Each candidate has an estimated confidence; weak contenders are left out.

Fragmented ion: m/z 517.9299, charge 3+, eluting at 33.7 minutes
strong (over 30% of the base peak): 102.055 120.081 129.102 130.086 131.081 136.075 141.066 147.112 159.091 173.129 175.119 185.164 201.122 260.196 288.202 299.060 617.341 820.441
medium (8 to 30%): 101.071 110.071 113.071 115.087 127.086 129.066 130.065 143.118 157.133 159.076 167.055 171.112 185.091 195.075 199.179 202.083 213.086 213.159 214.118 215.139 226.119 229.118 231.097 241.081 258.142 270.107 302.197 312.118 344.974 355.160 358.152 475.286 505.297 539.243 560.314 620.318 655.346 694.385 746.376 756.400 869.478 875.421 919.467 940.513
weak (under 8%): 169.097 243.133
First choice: DPQEAAALTHTELR (prob. 99%)
Bonds covered: 7 of 13
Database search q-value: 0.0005
Organism: Phaeodactylum tricornutum
Measured neutral mass: 1550.768 Da
Matched peaks:
101.071	Imm-Q
102.055	Imm-E
110.071	Imm-H
175.119	y1
185.091	a2
195.075	b2-18
213.086	b2
288.202	y2
655.346	y5
756.400	y6
869.478	y7
940.513	y8

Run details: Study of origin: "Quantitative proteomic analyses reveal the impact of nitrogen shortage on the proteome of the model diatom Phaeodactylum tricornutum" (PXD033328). Material from Phaeodactylum tricornutum was analysed. Sample details: strain: Pt1 CCMP2561; material: cells; time: 7 days. The proteins had been digested by trypsin. MS/MS on Q Exactive HF, fragmentation by HCD.